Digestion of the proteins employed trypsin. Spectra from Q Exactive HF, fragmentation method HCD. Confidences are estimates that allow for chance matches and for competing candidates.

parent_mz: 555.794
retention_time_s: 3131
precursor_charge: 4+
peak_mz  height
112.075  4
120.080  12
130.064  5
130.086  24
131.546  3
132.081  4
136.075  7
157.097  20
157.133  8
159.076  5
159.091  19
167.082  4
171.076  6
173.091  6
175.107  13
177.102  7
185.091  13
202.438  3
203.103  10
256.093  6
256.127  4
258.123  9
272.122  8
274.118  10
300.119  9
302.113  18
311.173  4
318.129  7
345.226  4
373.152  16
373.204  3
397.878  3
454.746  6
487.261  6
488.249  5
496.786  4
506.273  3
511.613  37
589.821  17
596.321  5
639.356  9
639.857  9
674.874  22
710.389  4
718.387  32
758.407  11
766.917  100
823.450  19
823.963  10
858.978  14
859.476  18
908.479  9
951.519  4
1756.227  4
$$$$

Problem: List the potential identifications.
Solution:
1) TTDWALPSAVGERVHLNPTR 99%

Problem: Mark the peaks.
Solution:
487.261	y4
496.786	y8++
589.821	y10++
639.356	y11++
674.874	y12++
718.387	y13++
766.917	y14++
511.613	y14+++
823.450	y15++
858.978	y16++
203.103	b2
318.129	b3
758.407	y14-NH3++
185.091	b2-H2O
300.119	b3-H2O
175.107	a2
157.097	VG internal
159.076	SA internal
256.127	PSA internal
258.123	WA internal
274.118	DW-CO internal
302.113	DW internal
373.152	DWA internal
159.091	imm W
639.857	y11++ isotope
859.476	y16++ isotope

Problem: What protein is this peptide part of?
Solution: Cartilage intermediate layer protein 2 (CILP2, Q8IUL8), residues 100 to 119.

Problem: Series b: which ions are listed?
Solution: b2 and b3.

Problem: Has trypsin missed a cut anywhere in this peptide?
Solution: The enzyme failed to cut after R13, giving a count of 1.

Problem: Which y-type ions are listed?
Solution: y4, y8, y10, y11, y12, y13, y14, y15 and y16.